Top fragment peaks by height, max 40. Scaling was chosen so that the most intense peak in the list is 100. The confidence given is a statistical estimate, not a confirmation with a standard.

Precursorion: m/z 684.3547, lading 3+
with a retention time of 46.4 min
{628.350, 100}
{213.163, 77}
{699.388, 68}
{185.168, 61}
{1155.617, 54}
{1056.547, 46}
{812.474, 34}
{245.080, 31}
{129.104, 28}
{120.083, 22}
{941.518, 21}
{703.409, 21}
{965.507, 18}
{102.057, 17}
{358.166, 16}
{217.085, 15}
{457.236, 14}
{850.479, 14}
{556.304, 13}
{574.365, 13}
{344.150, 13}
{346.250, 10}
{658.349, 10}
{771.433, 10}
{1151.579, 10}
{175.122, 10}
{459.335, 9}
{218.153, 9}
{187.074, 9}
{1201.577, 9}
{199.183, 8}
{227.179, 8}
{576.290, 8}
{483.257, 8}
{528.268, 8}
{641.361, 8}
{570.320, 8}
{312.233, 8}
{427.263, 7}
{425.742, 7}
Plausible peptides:
#1 DELKTALEGEDFEDIKAK [99%]
Elemental formula: C89H143N21O34 | Theoretical neutral mass: 2050.0106 Da | Matched intensity: 33% | Bond coverage: 12 of 17 | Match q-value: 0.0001
Peaks accounted for: {"102.057": "E immonium", "120.083": "F immonium", "129.104": "y1-H2O", "217.085": "a2", "218.153": "y2", "245.080": "b2", "346.250": "y3", "358.166": "b3", "425.742": "y7 2+", "459.335": "y4", "483.257": "y8 2+", "574.365": "y5", "576.290": "y10 2+", "658.349": "b6", "703.409": "y6", "771.433": "b7", "850.479": "y7", "965.507": "y8", "1151.579": "y10", "1201.577": "b11"}
Probably co-isolated: IVVDELAPVQER/2 at m/z 684.39, with y1 175.122, b2 213.163, b3 312.233, b4 427.263, b5 556.304, y5 628.350, y6 699.388, y7 812.474, y8 941.518, y9 1056.547, y10 1155.617

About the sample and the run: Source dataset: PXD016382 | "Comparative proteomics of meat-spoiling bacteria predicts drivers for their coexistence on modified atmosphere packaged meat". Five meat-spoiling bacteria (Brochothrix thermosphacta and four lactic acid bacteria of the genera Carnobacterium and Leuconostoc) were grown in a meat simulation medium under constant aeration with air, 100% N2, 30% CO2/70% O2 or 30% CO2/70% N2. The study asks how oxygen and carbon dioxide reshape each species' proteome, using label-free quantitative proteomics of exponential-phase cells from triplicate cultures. Sample details: material: bacterial cells; medium: meat simulation medium; time: exponential growth phase. Protease: trypsin. Spectra from Q Exactive HF-X, fragmentation method HCD.